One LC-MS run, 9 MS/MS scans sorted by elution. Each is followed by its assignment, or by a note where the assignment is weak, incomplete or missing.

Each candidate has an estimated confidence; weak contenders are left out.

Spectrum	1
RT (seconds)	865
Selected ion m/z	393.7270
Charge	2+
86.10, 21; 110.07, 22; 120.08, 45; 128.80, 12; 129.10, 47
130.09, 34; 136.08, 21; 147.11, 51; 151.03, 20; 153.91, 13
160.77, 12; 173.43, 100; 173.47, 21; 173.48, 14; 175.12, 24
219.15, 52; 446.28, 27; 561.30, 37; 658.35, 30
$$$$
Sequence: KPGDTIR
Match confidence: good
Molecular formula: C33H59N11O11
Theoretical neutral mass: 785.4396 Da
Share of listed intensity explained: 19%
Fragment matches:
- imm L/I, 86.10
- y1, 175.12
- y5, 561.30
- y6, 658.35

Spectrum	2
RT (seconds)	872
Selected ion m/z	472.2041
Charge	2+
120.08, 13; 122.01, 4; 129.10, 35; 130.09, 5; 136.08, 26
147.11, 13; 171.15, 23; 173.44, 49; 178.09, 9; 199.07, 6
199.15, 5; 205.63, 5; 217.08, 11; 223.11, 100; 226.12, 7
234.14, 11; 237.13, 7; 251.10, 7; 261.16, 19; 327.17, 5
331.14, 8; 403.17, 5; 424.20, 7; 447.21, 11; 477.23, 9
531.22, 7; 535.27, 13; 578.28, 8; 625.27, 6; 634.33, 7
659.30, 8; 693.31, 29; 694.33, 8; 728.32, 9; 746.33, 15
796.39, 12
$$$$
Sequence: SYDTSENK
Match confidence: good
Molecular formula: C38H58N10O18
Theoretical neutral mass: 942.3931 Da
Share of listed intensity explained: 50%
Fragment matches:
- y1-H2O, 129.10
- y1-NH3, 130.09
- imm Y, 136.08
- y1, 147.11
- int(DT), 217.08
- a2, 223.11
- b2, 251.10
- y2, 261.16
- y4, 477.23
- y5, 578.28
- y6, 693.31

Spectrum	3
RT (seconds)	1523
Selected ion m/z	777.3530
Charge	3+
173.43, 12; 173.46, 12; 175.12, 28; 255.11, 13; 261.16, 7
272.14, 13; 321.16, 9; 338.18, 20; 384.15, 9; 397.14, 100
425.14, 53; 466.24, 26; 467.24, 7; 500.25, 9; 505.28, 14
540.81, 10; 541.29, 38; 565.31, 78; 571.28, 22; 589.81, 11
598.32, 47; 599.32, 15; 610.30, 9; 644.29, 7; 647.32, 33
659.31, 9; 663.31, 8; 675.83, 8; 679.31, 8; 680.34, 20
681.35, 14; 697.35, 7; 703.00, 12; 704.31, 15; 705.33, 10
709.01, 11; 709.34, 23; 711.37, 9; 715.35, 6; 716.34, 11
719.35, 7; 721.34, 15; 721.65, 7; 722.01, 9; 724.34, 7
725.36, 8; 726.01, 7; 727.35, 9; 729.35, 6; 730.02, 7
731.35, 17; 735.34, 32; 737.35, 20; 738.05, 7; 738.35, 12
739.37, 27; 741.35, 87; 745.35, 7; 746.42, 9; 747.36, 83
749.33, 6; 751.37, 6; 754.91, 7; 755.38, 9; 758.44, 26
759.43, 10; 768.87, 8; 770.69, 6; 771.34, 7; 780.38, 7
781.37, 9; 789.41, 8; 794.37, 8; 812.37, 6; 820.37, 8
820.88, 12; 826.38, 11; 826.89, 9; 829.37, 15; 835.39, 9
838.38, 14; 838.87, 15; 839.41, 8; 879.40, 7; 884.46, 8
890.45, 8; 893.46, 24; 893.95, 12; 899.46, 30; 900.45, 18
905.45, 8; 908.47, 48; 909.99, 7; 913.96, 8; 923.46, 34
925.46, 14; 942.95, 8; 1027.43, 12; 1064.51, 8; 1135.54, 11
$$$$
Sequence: no reliable match

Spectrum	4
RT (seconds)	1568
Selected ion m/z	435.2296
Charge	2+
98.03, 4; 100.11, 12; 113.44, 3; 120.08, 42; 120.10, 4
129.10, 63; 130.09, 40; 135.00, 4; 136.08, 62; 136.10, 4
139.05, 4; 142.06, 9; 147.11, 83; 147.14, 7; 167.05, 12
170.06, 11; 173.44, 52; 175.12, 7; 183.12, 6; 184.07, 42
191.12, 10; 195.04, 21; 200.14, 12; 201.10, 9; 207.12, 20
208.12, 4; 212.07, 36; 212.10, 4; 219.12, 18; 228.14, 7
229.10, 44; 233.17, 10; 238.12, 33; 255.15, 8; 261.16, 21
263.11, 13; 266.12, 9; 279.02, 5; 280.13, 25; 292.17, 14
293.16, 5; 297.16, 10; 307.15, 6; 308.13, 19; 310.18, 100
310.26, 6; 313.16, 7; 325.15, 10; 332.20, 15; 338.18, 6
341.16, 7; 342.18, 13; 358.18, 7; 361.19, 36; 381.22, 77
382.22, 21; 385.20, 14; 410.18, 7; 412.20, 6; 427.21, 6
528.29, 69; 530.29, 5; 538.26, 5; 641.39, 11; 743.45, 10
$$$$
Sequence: NNIFAYK
Match confidence: fair
Fragment matches:
- imm F, 120.08
- y1-H2O, 129.10
- y1-NH3, 130.09
- imm Y, 136.08
- y1, 147.11
- int(FA-CO), 191.12
- int(NI-CO), 200.14
- a2, 201.10
- b2-NH3, 212.07
- int(FA), 219.12
- int(NI), 228.14
- b2, 229.10
- int(IF-CO), 233.17
- int(IF), 261.16
- y2-H2O, 292.17
- y2, 310.18
- b3-NH3, 325.15
- int(IFA), 332.20
- b3, 342.18
- y3, 381.22
- y4, 528.29

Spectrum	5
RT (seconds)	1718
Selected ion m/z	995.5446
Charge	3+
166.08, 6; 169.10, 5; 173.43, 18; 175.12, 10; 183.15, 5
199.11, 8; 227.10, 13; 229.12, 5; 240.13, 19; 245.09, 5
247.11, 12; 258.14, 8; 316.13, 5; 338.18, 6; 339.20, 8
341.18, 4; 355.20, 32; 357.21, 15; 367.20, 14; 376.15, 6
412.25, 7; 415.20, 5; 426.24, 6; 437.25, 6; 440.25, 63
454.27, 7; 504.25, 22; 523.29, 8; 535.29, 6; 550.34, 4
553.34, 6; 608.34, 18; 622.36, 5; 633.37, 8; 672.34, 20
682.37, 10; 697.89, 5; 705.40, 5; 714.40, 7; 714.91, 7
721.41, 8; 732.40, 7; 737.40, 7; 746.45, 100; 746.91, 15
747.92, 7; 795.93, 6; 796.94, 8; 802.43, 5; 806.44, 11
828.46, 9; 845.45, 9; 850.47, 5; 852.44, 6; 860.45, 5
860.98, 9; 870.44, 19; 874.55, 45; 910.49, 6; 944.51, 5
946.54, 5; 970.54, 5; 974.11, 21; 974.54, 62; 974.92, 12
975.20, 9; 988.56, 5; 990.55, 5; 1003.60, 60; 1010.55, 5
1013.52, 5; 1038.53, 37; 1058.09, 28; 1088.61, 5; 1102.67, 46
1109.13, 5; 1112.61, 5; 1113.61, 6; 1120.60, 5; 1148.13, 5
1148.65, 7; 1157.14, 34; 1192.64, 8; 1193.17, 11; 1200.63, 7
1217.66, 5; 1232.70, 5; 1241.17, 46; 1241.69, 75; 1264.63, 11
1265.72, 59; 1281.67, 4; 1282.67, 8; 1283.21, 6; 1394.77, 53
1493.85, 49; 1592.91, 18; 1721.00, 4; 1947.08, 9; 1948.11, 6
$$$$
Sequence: unassigned

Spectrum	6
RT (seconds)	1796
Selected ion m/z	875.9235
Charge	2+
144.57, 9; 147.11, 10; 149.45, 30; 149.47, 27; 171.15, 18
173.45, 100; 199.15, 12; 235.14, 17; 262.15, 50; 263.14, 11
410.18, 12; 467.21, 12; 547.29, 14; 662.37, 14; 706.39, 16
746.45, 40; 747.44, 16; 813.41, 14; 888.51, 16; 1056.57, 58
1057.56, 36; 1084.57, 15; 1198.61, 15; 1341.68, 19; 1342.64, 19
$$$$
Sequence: YVM[+15.9949]GNNPADLLAVDSR
Match confidence: fair
Fragment matches:
- a2, 235.14
- y2, 262.15
- b2, 263.14
- b3, 410.18
- y5, 547.29
- y10, 1056.57
- y13, 1341.68

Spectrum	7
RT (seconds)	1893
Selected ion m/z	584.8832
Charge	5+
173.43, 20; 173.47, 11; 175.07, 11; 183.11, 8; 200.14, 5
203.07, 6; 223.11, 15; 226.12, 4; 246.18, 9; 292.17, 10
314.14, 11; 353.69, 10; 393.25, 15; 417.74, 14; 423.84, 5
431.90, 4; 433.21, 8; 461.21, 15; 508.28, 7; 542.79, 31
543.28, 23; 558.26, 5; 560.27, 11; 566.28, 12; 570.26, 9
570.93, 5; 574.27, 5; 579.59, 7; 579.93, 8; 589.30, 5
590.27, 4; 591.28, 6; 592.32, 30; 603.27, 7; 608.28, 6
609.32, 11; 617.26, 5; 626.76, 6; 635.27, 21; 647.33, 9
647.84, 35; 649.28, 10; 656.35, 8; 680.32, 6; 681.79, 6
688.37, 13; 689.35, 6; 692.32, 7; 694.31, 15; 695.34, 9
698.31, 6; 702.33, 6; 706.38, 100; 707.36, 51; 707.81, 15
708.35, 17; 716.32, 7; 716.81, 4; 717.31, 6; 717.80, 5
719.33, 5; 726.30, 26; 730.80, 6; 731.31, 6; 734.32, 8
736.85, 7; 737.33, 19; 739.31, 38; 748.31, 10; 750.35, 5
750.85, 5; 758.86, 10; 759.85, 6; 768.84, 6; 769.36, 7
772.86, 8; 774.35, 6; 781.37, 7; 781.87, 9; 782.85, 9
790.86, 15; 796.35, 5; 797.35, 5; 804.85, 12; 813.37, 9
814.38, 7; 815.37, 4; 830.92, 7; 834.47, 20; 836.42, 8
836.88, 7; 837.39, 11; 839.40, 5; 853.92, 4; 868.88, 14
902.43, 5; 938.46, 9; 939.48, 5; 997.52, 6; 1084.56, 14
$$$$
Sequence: no peptide assigned

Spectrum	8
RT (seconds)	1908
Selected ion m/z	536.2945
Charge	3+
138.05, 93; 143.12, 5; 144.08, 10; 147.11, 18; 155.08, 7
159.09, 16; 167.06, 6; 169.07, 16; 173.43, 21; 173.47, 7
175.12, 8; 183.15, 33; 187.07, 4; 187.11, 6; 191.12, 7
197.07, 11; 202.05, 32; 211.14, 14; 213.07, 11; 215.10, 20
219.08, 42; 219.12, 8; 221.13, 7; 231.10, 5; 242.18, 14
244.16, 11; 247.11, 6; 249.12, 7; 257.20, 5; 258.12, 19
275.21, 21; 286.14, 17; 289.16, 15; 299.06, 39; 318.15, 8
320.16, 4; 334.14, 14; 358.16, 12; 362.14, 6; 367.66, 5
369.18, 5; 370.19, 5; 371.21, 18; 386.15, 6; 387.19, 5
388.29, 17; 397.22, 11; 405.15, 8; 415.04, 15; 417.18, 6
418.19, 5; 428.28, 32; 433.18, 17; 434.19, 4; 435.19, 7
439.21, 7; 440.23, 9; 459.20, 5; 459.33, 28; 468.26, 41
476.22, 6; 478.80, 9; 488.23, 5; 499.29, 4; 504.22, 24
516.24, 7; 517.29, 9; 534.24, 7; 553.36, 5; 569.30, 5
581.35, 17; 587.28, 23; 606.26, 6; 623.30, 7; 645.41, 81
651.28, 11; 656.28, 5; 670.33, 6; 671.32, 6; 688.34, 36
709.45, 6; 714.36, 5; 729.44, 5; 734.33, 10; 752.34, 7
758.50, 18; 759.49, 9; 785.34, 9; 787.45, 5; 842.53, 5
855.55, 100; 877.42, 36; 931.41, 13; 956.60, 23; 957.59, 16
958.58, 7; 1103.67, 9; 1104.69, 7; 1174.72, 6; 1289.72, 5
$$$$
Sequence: AM[+15.9949]VDAFTPIWALKK
Match confidence: firm
Molecular formula: C76H119N17O19S
Theoretical neutral mass: 1605.8589 Da
Share of listed intensity explained: 47%
Fragment matches:
- y1, 147.11
- b2-CH4SO, 155.08
- imm W, 159.09
- b2, 219.08
- y2-H2O, 257.20
- y2, 275.21
- int(VDA), 286.14
- b3, 318.15
- int(AFT), 320.16
- int(DAF), 334.14
- int(M[+15.9949]VD), 362.14
- b4-CH4SO, 369.18
- int(IWA), 371.21
- y3, 388.29
- int(PIW), 397.22
- y7^2+, 428.28
- b4, 433.18
- int(DAFT), 435.19
- y4, 459.33
- int(PIWA), 468.26
- y8^2+, 478.80
- b5, 504.22
- int(PIWAL), 581.35
- b6-CH4SO, 587.28
- y5, 645.41
- b6, 651.28
- b7-H2O, 734.33
- b7, 752.34
- y6, 758.50
- y7, 855.55
- y8, 956.60
- y9, 1103.67
- y11, 1289.72

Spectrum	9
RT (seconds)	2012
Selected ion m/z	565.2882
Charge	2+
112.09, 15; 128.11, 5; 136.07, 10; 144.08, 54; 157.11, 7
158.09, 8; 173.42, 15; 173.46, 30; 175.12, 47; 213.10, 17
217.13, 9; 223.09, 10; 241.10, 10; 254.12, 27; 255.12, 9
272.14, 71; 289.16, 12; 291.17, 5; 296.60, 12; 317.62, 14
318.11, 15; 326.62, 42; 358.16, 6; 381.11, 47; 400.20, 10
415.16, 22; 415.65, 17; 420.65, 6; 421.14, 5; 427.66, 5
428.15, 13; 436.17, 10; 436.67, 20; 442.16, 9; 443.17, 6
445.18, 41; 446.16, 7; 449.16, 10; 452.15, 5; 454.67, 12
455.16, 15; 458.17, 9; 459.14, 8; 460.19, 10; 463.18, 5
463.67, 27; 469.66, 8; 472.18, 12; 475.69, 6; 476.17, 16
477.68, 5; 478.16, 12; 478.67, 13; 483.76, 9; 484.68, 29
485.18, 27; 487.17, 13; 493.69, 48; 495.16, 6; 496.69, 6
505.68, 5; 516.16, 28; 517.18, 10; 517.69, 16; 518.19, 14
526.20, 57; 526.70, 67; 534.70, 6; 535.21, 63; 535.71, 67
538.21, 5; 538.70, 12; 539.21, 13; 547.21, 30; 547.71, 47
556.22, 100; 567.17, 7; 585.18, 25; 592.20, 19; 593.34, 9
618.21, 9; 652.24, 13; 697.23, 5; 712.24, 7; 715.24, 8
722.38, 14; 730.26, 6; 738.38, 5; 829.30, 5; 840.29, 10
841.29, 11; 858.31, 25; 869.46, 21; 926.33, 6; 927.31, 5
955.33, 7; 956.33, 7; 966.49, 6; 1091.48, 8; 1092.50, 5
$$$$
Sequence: YPFEGIFTR
Match confidence: fair
Fragment matches:
- imm R-NH3, 112.09
- imm Y, 136.07
- y1-H2O, 157.11
- y1-NH3, 158.09
- y1, 175.12
- y8^2+, 483.76
- y5, 593.34
- y6, 722.38
- y7, 869.46
- y8, 966.49

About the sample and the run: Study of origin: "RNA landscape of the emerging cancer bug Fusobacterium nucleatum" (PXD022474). The sample comes from Fusobacterium nucleatum subsp. nucleatum ATCC 23726. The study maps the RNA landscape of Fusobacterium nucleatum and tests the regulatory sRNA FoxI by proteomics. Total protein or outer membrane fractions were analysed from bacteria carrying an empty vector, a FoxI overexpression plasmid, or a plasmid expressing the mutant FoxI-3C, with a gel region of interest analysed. The sample: strain: ATCC 23726. The digesting enzyme was trypsin. Data were collected with HCD fragmentation on Orbitrap Fusion.